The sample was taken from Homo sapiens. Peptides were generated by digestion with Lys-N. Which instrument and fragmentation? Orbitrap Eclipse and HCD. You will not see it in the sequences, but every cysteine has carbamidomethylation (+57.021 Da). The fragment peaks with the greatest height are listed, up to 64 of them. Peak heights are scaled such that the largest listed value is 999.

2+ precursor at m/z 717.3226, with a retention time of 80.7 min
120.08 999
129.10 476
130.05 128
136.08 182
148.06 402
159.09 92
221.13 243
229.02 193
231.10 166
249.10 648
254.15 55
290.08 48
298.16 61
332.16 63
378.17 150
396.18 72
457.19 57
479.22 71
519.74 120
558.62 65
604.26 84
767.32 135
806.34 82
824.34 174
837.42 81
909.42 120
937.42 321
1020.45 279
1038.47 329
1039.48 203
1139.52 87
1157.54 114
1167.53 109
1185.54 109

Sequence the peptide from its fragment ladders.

For the precursor at m/z 717.3226 in charge state 2+, the neutral mass is 1432.631 Da.

y fragments, read from the C-terminus, starting with one water and one proton (19.018):
y1 148.06: +129.04 = E
y2 249.10: +101.04 = T
y3 396.18: +147.08 = F
Step from the final y ion to the whole peptide (MH+): 1037.46 = an unassigned stretch

b fragments, read from the N-terminus, starting with one proton (1.007):
b ion 604.26: +603.25 = an unassigned stretch
b ion 767.32: +163.06 = Y
b ion 824.34: +57.02 = G
b ion 937.42: +113.08 = L/I
b ion 1038.47: +101.05 = T
b ion 1185.54: +147.07 = F
Gap from the last b ion to MH+ - H2O: 230.09 = perhaps E + T (order unknown)

What the steps support is [gap 603.25]YGLTFTE; they leave the rest open. L = Leu or Ile.

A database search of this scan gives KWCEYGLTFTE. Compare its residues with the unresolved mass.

603.25 Da is KWC(cam)E, whose residues add up to 603.248.
The whole peptide comes to 1432.633 Da, against 1432.631 measured.

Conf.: very high, 99%
Annotation: 120.08 = imm(F) | 130.05 = y_1-H2O | 136.08 = imm(Y) | 148.06 = y_1 | 159.09 = imm(W) | 231.10 = y_2-H2O | 249.10 = y_2 | 290.08 = int CE | 298.16 = b_2-NH3 | 378.17 = y_3-H2O | 396.18 = y_3 | 479.22 = y_4-H2O | 519.74 = b_8++ | 604.26 = b_4 | 767.32 = b_5 | 806.34 = b_6-H2O | 824.34 = b_6 | 909.42 = a_7 | 937.42 = b_7 | 1020.45 = b_8-H2O | 1038.47 = b_8 | 1157.54 = a_9 | 1167.53 = b_9-H2O | 1185.54 = b_9